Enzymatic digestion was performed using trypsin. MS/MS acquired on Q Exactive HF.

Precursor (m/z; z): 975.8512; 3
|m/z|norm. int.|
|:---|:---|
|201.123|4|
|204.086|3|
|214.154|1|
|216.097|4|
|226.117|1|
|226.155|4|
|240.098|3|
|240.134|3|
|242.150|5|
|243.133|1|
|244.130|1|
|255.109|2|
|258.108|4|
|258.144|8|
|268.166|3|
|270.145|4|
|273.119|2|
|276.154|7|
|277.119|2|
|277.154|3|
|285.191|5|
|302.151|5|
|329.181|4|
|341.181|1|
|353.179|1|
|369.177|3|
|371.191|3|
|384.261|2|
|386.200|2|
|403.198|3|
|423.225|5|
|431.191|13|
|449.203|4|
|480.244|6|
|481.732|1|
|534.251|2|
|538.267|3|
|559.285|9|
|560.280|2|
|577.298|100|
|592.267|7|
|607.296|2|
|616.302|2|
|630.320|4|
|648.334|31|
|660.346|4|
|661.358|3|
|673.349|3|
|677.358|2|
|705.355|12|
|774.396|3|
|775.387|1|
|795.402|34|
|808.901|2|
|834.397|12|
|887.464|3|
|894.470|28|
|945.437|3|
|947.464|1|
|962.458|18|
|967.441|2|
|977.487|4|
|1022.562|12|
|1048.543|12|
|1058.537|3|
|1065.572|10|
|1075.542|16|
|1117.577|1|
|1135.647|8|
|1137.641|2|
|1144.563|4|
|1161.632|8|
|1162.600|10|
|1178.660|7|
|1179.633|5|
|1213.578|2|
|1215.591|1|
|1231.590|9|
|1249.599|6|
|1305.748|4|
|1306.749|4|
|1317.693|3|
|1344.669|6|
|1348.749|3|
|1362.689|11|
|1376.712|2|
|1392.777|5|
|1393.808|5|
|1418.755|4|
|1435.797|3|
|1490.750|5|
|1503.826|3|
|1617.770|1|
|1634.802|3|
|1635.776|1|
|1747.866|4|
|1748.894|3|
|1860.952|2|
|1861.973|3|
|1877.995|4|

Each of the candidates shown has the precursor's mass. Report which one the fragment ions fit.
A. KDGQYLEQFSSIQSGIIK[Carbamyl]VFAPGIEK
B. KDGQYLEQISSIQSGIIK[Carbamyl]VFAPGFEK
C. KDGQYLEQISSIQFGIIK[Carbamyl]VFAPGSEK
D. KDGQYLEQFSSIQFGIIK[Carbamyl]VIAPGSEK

Pick B, KDGQYLEQISSIQSGIIK[Carbamyl]VFAPGFEK. Matching b and y ions: 8 for A, 26 for B, 14 for C and 8 for D.

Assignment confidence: 90%
Fragment assignments: 276.154 [y2 +EK], 423.225 [y3 +F], 480.244 [y4 +G], 577.298 [y5 +P], 648.334 [y6 +A], 795.402 [y7 +F], 894.470 [y8 +V], 1065.572 [y9 +K[Carbamyl]], 1178.660 [y10 +I], 1348.749 [y12 +GI], 1435.797 [y13 +S], 244.130 [b2 +KD], 592.267 [b5 +GQY], 705.355 [b6 +L], 353.179 [b6 2+], 834.397 [b7 +E], 962.458 [b8 +Q], 481.732 [b8 2+], 1075.542 [b9 +I], 538.267 [b9 2+], 1249.599 [b11 +SS], 1362.689 [b12 +I], 1490.750 [b13 +Q], 1634.802 [b15 +SG], 1747.866 [b16 +I], 1860.952 [b17 +I], 258.144 [y2-H2O], 559.285 [y5-H2O], 560.280 [y5-NH3], 630.320 [y6-H2O], 1048.543 [y9-NH3], 1161.632 [y10-NH3], 1418.755 [y13-NH3], 226.117 [b2-H2O], 945.437 [b8-NH3], 1144.563 [b10-H2O], 1231.590 [b11-H2O], 616.302 [b11-H2O 2+], 1344.669 [b12-H2O], 1617.770 [b15-NH3], 808.901 [b15-H2O 2+], 677.358 [a6], 201.123 [IS internal], 214.154 [QI-CO internal], 216.097 [QS internal], 240.098 [EQ-H2O internal], 242.150 [QI internal], 243.133 [LE internal], 255.109 [QSG-H2O internal], 258.108 [EQ internal], 273.119 [QSG internal], 277.119 [FE internal], 277.154 [YL internal], 285.191 [IK[Carbamyl] internal], 302.151 [PGF internal], 329.181 [QIS internal], 371.191 [LEQ internal], 384.261 [IK[Carbamyl]V internal], 386.200 [IQSG internal], 431.191 [PGFE internal], 534.251 [QYLE internal]